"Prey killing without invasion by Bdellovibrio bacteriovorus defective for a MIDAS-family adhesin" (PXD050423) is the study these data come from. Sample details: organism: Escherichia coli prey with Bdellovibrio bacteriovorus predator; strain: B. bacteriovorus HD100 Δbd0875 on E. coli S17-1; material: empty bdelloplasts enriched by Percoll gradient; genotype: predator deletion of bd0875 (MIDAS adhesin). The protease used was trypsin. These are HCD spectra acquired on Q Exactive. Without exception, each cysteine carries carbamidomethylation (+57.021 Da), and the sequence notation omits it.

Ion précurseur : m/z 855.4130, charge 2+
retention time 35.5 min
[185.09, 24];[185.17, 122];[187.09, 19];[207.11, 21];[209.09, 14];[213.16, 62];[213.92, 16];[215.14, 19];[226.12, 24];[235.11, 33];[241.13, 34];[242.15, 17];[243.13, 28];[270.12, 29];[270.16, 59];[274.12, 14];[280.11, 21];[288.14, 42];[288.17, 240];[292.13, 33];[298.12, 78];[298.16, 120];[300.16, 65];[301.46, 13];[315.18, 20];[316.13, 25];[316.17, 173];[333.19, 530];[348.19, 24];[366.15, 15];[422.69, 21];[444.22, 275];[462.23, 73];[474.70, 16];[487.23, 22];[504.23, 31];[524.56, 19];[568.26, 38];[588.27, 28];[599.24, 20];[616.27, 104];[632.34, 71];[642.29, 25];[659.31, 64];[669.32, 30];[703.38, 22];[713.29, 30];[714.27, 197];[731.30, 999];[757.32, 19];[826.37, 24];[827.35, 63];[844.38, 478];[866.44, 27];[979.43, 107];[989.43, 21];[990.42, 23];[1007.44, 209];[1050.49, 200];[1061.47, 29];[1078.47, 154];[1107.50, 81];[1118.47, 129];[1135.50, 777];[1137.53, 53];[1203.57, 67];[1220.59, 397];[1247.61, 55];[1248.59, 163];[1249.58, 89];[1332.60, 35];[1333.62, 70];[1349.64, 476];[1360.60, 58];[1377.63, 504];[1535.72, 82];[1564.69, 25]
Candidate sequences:
1. RENSEDIYAGIEWK: firm, 99%
Molecular formula: C75H112N20O26
Error: +3.4 ppm
Backbone bonds with an ion: 9 of 13
Neutral mass: 1708.811 Da
Order taken from the database: R1-S4, W13-K14
Fragment annotation: internal-YA-CO at 207.11 | internal-IE-CO at 215.14 | internal-YA at 235.11 | internal-AGI at 242.15 | internal-IE at 243.13 | internal-YAG at 292.13 | internal-EW-H2O at 298.12 | internal-GIE at 300.16 | y2-H2O at 315.18 | internal-EW at 316.13 | y2-NH3 at 316.17 | y2 at 333.19 | internal-IYA at 348.19 | b7++ at 422.69 | y3-H2O at 444.22 | y3 at 462.23 | b4 at 487.23 | b8++ at 504.23 | b10++ at 568.26 | a5 at 588.27 | b5-NH3 at 599.24 | b5 at 616.27 | y5 at 632.34 | y6 at 703.38 | b6-H2O at 713.29 | b6-NH3 at 714.27 | b6 at 731.30 | b7-H2O at 826.37 | b7-NH3 at 827.35 | b7 at 844.38 | y7 at 866.44 | b8-H2O at 989.43 | b8-NH3 at 990.42 | b8 at 1007.44 | a9 at 1050.49 | b9-NH3 at 1061.47 | b9 at 1078.47 | a10 at 1107.50 | b10-NH3 at 1118.47 | b10 at 1135.50 | a11 at 1220.59 | b11 at 1248.59 | a12 at 1349.64 | b12-NH3 at 1360.60 | b12 at 1377.63 | y13-H2O at 1535.72